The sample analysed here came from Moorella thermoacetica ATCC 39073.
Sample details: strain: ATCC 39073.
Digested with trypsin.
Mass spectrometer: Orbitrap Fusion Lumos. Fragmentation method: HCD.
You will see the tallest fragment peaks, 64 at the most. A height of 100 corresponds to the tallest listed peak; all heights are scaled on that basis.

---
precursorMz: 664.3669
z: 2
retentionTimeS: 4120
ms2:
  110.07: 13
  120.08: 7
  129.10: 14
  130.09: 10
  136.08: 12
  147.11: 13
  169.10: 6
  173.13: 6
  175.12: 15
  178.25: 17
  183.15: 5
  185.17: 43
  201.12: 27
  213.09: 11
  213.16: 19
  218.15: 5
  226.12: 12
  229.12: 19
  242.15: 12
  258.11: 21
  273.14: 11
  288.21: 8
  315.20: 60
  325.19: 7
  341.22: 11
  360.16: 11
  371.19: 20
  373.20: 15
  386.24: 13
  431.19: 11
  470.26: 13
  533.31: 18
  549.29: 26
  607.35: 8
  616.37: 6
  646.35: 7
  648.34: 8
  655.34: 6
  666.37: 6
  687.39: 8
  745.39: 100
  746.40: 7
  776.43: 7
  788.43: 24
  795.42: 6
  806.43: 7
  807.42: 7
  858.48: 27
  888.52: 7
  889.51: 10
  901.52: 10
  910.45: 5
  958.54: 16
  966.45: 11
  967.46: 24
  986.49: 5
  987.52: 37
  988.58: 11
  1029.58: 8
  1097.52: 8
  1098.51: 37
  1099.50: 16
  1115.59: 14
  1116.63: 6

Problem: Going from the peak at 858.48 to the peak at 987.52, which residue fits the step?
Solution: The spacing comes out at 129.04. That corresponds to glutamate (E), residue mass 129.04.

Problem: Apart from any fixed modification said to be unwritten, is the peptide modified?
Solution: No, none.

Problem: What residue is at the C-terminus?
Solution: Lysine [K].

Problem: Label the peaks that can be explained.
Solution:
147.11 → y1
218.15 → y2
315.20 → y3
386.24 → y4
533.31 → y5
648.34 → y6
745.39 → y7
373.20 → y7^2+
858.48 → y8
987.52 → y9
1115.59 → y10
213.16 → b2
341.22 → b3
470.26 → b4
129.10 → y1-H2O
130.09 → y1-NH3
201.12 → y2-NH3
549.29 → y10-H2O^2+
185.17 → a2
169.10 → int. AP
213.09 → int. PD
242.15 → int. LQ
360.16 → int. PDF
371.19 → int. LQE
431.19 → int. PDFA
120.08 → Imm-F

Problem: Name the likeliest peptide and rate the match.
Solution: VLQELPDFAPAK (near certain)

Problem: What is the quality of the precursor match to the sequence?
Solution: Against the calculated m/z of 664.3665, the error is +0.7 ppm.

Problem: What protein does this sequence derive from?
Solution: Phosphoglucomutase (Moth_0221, Q2RLY3), residues 399 to 410; number of other genes with the same peptide: 1.